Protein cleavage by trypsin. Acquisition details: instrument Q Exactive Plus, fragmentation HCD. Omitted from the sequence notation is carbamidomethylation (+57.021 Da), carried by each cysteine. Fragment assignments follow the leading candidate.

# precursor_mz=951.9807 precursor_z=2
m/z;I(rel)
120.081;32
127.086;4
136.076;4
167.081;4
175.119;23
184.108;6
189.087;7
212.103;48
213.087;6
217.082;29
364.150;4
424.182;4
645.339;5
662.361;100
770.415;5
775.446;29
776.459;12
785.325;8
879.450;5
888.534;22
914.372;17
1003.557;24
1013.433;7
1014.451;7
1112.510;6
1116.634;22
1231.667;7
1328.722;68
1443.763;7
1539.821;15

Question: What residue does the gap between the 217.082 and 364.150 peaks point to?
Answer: The spacing comes out at 147.068. That corresponds to phenylalanine (F), residue mass 147.068.

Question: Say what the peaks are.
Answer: y1 +R at 175.12, y6 at 662.36, y7 +L at 775.45, y8 +L at 888.53, y9 +D at 1003.56, y10 +L at 1116.63, y11 +D at 1231.67, y12 +P at 1328.72, y14 +PN at 1539.82, y14 2+ at 770.42, b2 +SE at 217.08, b3 +F at 364.15, y6-NH3 at 645.34, a2 at 189.09, PN-CO internal at 184.11, PN internal at 212.10, PD internal at 213.09, PNPD internal at 424.18, imm F at 120.08

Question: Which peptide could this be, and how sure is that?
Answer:
1) SEFPNPDLDLLPGSFVR | 99%

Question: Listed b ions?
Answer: b2 and b3.

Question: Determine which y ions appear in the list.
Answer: y1, y6, y7, y8, y9, y10, y11, y12 and y14.

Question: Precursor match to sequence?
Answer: m/z (calc) = 951.9834; error = -2.9 ppm.

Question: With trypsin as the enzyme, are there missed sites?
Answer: It has none.